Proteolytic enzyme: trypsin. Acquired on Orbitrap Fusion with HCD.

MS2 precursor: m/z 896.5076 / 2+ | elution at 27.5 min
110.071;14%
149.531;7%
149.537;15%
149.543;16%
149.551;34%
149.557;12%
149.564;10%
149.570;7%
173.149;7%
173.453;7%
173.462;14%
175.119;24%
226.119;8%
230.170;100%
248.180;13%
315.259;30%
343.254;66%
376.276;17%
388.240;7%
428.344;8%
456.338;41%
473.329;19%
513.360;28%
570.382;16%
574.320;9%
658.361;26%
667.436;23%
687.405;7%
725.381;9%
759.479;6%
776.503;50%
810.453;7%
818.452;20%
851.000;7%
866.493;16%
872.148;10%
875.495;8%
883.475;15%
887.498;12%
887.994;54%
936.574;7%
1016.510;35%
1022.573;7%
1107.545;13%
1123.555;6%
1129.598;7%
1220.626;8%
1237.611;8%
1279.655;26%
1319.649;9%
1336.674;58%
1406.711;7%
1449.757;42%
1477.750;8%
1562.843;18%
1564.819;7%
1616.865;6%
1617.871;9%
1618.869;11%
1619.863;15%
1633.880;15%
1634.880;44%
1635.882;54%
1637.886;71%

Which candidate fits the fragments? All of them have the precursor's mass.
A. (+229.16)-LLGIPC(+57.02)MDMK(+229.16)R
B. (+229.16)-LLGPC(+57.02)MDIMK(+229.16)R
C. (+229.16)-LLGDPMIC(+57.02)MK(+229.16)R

Best fit: B

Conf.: 0.99
Assignments: 175.119 = y1 | 230.170 = intact tag | 315.259 = a1 | 343.254 = b1 | 428.344 = a2 | 456.338 = b2 | 513.360 = b3 | 725.381 = y10^2 | 759.479 = y4-NH3 | 776.503 = y4 | 883.475 = b6-H2O | 887.498 = p-H2O^2 | 887.994 = p-NH3^2 | 1016.510 = b7 | 1022.573 = y6 | 1129.598 = b8 | 1279.655 = y8 | 1319.649 = y9-NH3 | 1336.674 = y9 | 1449.757 = y10